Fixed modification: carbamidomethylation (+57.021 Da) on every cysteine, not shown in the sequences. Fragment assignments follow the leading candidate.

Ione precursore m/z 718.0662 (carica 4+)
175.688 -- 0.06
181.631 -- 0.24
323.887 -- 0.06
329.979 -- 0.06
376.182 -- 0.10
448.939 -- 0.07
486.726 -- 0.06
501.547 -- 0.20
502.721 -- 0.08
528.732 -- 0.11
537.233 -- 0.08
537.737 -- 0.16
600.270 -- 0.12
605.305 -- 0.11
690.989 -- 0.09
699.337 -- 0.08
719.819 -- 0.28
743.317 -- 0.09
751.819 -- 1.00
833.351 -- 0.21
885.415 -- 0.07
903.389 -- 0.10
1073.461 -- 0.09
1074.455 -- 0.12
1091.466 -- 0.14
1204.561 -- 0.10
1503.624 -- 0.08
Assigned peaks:
376.182: y4
600.270: y6
699.337: y7
885.415: y8
751.819: y14^2
501.547: y14^3
833.351: y15^2
903.389: b9
502.721: b10^2
1091.466: b11
1204.561: b12
719.819: y14-64^2
1073.461: b11-18
1074.455: b11-17
537.233: b11-18^2
Best candidate: VASSHGYSNTSLYPGSM[+15.9949]NDWVSHGGDK, good
Elemental formula: C122H177N35O44S | Precursor mass error: -1.8 ppm | Backbone bonds with an ion: 9 of 26 | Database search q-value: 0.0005 | Source protein: Thiosulfate:glutathione sulfurtransferase (RDL1, Q12305) | Observed mass: 2868.236 Da | Stretches of unproven order: V1-N9, P14-D19, S22-H23, G24-K27

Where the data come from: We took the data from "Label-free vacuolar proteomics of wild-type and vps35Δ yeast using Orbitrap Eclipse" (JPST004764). Sample from Saccharomyces cerevisiae. Conditions of this sample: strain: BY4741; material: isolated vacuoles; genotype: wild type; time: stationary phase. Protease for the digest: trypsin. Acquisition: HCD on Orbitrap Eclipse.